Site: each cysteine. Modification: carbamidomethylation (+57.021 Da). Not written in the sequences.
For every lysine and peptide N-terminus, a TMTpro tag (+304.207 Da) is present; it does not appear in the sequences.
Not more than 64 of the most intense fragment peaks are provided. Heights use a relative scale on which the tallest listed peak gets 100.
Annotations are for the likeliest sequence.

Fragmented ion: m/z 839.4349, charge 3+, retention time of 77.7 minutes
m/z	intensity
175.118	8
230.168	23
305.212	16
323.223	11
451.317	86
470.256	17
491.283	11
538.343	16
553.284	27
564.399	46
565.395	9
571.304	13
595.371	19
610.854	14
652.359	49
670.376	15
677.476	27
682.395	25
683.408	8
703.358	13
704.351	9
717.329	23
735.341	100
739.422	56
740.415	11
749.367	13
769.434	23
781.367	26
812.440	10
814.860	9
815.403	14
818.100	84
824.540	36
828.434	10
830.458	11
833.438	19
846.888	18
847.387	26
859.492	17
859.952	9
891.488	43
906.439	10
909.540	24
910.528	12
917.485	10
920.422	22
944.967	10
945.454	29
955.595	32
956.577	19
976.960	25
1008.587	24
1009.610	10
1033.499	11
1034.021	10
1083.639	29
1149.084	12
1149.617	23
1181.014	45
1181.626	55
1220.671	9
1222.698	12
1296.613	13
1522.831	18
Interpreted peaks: 451.32 y1+, 564.40 y2+, 677.48 y3+, 824.54 y4+, 955.60 y5+, 1083.64 y6+, 610.85 y7++, 891.49 y12++, 491.28 b2+, 735.34 b4+, 1296.61 b9+, 717.33 b10++, 781.37 b11++, 846.89 b12++, 920.42 b13++, 976.96 b14++, 1033.50 b15++, 859.49 y12-CH4SO++, 833.44 prec-H2O+++, 305.21 whole tag, 847.39 b12++ isotope
Peptide: ADEDPIM(ox)GFHQMFLLK (firm)
Elemental formula: C102[13C]14H180N22[15N]4O31S2
Theoretical neutral mass: 2515.3100 Da
Matched intensity: 43%
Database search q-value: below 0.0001
Protein: Nuclear transport factor 2 (NUTF2, P61970)
Residues: 91-106
Precursor neutral mass: 2515.283 Da
Residues the ladder does not order: A1-D2, E3-D4, P5-F9

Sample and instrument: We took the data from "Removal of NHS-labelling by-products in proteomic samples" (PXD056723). Species listed for the study: Homo sapiens and Bos taurus. Recorded for this sample: strain: Expi293; material: cell line tryptic peptides; treatment: Tris quench. The proteins underwent trypsin digestion. Peptides were fragmented with HCD and the spectra were recorded on Orbitrap Ascend.